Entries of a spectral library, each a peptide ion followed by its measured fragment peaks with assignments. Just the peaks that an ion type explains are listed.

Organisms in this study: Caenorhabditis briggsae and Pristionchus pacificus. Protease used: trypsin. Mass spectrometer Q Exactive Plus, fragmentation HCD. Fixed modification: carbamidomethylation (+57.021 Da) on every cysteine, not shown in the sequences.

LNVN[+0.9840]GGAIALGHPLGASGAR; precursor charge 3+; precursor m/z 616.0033
1106.610=14 = y12
1035.573=9 = y11
922.487=23 = y10
866.956=8 = y19++
865.466=10 = y9
809.937=30 = y18++
760.403=79 = y17++
728.405=38 = y8
702.888=20 = y16++
674.382=12 = y15++
610.351=17 = y13++
553.807=17 = y12++
518.286=8 = y11++
327.205=8 = b3
301.115=7 = int N[+0.9840]GGA
228.134=100 = b2
211.108=15 = b2-NH3
200.139=13 = a2
Assignment confidence: almost certain